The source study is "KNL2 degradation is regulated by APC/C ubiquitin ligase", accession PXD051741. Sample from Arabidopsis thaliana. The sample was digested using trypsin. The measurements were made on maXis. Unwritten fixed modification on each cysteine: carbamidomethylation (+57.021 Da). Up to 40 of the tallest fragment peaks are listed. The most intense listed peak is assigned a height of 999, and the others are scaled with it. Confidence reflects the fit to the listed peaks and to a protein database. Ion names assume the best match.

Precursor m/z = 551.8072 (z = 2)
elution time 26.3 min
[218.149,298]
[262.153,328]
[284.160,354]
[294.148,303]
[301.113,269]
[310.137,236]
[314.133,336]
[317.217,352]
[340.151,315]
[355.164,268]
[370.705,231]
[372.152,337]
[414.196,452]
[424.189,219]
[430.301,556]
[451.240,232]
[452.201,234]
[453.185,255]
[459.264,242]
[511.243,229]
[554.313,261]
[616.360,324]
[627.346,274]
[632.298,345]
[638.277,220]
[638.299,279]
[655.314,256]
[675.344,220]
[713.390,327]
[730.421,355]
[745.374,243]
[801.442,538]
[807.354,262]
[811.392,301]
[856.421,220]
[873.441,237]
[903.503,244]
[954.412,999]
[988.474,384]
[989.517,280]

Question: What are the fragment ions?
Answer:
ion	m/z
y2 +AK	218.149
y3 +V	317.217
y4 +I	430.301
y6 +AD	616.360
y8 +AN	801.442
y10 +ST	989.517
b3-H2O	284.160
internal NAD	301.113
internal ANAD	372.152
internal NADI	414.196

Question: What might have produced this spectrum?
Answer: LSTANADIVAK
Posterior probability: 0.99

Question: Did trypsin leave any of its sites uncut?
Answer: None present.

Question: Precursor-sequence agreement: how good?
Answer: The error is -2.8 ppm, given a calculated m/z of 551.8088.